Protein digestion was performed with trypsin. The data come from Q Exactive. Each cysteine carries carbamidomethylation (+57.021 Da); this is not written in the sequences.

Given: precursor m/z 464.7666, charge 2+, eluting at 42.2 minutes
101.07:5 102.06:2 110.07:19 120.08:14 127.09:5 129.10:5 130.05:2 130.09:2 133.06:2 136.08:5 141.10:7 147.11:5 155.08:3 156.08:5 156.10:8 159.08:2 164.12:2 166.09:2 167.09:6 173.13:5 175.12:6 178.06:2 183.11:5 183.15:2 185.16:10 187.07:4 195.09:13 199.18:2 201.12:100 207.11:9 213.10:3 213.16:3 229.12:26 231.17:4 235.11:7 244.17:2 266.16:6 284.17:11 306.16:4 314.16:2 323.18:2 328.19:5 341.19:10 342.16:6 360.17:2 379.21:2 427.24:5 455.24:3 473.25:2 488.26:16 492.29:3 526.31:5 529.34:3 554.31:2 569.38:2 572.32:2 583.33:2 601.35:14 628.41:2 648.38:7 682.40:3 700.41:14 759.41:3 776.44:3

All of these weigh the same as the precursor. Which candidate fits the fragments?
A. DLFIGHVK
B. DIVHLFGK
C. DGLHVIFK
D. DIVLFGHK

D

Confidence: high
Matched peaks: immonium H at 110.07, immonium F at 120.08, y1-H2O at 129.10, y1-NH3 at 130.09, y1 at 147.11, int. GH-CO at 167.09, int. IV-CO at 185.16, int. GH at 195.09, a2 at 201.12, int. IV at 213.16, b2 at 229.12, y2-H2O at 266.16, y2 at 284.17, y3-H2O at 323.18, b3 at 328.19, y3 at 341.19, int. FGH at 342.16, int. LFGH at 455.24, y4 at 488.26, y5 at 601.35, y6 at 700.41